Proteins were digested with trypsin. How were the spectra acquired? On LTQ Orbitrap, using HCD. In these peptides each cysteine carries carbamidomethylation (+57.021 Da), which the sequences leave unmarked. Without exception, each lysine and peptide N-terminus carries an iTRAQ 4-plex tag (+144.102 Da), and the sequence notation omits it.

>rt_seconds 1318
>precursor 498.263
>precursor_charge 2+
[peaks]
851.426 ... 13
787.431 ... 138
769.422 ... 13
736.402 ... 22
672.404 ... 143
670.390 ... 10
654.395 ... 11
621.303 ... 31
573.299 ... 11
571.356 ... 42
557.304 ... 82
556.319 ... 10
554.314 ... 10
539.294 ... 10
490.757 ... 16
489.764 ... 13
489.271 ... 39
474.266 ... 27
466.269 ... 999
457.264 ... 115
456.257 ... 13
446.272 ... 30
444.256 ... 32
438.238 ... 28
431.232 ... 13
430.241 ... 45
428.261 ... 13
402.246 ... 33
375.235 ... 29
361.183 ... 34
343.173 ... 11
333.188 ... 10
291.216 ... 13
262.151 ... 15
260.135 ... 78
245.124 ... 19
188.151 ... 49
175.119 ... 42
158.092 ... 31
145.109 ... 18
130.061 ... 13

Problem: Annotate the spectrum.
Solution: y1 at 175.12, y2 at 262.15, y3 at 375.24, y6 at 736.40, b1 at 260.14, b2 at 361.18, b3 at 474.27, b4 at 621.30, y1-NH3 at 158.09, y2-NH3 at 245.12, y5-CH4SO at 571.36, y6-CH4SO at 672.40, b2-H2O at 343.17, b3-H2O at 456.26, b4-CH4SO at 557.30, b5-CH4SO at 670.39, a2 at 333.19, a3 at 446.27, precursor-CH4SO^2 at 466.27, tag ion at 145.11

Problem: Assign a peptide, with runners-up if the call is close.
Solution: DTLM[+15.9949]ISR (90%)

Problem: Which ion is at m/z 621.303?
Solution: The peak at m/z 621.303 belongs to b4, i.e. the first 4 residues (DTLM), charge 1+.

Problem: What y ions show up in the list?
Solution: y1, y2, y3 and y6.

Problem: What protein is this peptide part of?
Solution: Immunoglobulin gamma-1 heavy chain (P0DOX5), residues 251 to 257 (not unique: other genes encoding it, 4).

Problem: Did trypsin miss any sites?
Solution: There are none.